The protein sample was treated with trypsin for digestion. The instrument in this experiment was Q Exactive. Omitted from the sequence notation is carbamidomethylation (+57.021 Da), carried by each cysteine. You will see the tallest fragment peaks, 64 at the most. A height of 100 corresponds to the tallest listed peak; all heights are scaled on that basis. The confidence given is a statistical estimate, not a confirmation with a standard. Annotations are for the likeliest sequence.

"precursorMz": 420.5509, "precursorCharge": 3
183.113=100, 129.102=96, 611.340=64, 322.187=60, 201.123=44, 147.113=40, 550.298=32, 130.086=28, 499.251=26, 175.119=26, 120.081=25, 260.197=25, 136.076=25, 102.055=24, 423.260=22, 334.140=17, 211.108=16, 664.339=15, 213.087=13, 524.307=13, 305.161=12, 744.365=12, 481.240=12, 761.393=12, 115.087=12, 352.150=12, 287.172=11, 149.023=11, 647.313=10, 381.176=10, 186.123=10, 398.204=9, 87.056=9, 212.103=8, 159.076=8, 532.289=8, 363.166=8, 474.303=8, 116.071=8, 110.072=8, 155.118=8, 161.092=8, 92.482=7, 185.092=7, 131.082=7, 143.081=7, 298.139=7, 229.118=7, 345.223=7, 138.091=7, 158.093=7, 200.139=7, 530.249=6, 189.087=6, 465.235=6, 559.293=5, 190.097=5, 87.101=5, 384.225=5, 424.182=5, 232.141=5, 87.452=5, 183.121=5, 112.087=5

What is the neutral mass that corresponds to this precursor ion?
Evaluating 3 × (m/z − 1.00728) gives 1258.631 Da.

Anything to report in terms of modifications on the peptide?
The answer is no.

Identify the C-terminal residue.
Arginine, R.

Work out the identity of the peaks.
175.119 = y1 +R, 322.187 = y2 +F, 550.298 = y4 +EV, 664.339 = y5 +N, 761.393 = y6 +P, 159.076 = b2 +TG, 287.172 = b3 +K, 384.225 = b4 +P, 499.251 = b5 +D, 158.093 = y1-NH3, 305.161 = y2-NH3, 532.289 = y4-H2O, 647.313 = y5-NH3, 744.365 = y6-NH3, 481.240 = b5-H2O, 131.082 = a2, 398.204 = int(GKPD), 424.182 = int(PDPN), 87.056 = N immonium, 102.055 = E immonium, 112.087 = R-NH3 immonium, 120.081 = F immonium

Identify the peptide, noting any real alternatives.
TGKPDPNEVFR
Estimated confidence: almost certain, 99%

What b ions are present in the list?
b2, b3, b4 and b5.

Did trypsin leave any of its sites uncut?
None present.

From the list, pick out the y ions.
y1, y2, y4, y5 and y6.